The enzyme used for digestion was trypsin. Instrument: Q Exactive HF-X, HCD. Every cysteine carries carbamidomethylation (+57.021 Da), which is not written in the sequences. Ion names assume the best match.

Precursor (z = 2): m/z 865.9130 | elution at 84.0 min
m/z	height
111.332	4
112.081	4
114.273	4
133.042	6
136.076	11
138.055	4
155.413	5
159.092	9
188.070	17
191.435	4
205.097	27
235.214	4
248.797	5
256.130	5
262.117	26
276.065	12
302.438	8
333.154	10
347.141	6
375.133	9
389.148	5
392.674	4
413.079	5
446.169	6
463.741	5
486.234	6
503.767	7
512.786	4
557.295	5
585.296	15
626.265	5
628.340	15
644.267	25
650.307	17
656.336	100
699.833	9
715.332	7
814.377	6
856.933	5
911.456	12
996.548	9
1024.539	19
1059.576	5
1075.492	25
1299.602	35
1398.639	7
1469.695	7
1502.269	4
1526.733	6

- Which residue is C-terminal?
  Tryptophan, written W.

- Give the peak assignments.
  205.097 → y1+ +W
262.117 → y2+ +G
333.154 → y3+ +A
1075.492 → y10+
486.234 → b4+
585.296 → b5+ +V
656.336 → b6+ +A
911.456 → b9+ +PGT
1024.539 → b10+ +L
1299.602 → b12+ +CD
650.307 → b12++
699.833 → b13++ +V
1469.695 → b14+ +A
1526.733 → b15+ +G
503.767 → b10-H2O++
628.340 → a6+
996.548 → a10+
256.130 → int(PGT)
276.065 → int(CD)
375.133 → int(CDV)
389.148 → int(LCD)
446.169 → int(CDVA)
644.267 → int(PGTLCD)
133.042 → immonium C(cam)
159.092 → immonium W

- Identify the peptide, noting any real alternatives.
    VDRDVAPGTLCDVAGW - confident, 99%

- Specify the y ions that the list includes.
  y1, y2, y3 and y10.